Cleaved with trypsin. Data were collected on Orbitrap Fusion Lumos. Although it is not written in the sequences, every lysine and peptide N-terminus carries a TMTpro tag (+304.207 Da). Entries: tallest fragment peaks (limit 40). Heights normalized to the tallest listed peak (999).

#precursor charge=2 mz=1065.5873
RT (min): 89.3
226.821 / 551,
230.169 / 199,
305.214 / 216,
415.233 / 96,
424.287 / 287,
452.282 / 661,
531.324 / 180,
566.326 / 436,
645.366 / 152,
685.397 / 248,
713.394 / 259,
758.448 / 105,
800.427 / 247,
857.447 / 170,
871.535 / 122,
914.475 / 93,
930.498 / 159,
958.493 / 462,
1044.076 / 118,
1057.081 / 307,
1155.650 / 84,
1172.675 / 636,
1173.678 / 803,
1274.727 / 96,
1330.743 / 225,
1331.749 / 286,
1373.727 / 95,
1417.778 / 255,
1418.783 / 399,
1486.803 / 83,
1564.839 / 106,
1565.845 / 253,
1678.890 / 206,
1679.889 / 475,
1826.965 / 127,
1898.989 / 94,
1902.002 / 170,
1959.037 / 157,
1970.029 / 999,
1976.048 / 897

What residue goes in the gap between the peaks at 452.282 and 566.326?
The peaks are 114.044 apart, matching asparagine (N) with residue mass 114.043.

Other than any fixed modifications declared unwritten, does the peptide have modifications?
No modifications to list.

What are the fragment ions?
m/z 531.324: y5
m/z 645.366: y6 +N
m/z 758.448: y7 +I
m/z 871.535: y8 +L
m/z 1172.675: y11 +PGF
m/z 1330.743: y13 +GT
m/z 1417.778: y14 +S
m/z 1564.839: y15 +F
m/z 1678.890: y16 +N
m/z 452.282: b1 +F
m/z 566.326: b2 +N
m/z 713.394: b3 +F
m/z 800.427: b4 +S
m/z 857.447: b5 +G
m/z 958.493: b6 +T
m/z 1155.650: y11-NH3
m/z 424.287: a1
m/z 685.397: a3
m/z 930.498: a6
m/z 1057.081: p-NH3 2+
m/z 415.233: int(PGFL)
m/z 305.214: tag ion
m/z 1173.678: y11 13C
m/z 1331.749: y13 13C
m/z 1418.783: y14 13C

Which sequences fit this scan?
1) FNFSGTPGFLINGVSLR	firm

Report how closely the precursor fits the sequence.
Using the theoretical m/z of 1065.5870, one obtains an error of +0.3 ppm.

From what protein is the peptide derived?
Disulfide interchange protein (Bd0789, Q6MPQ8), residues 224 to 240.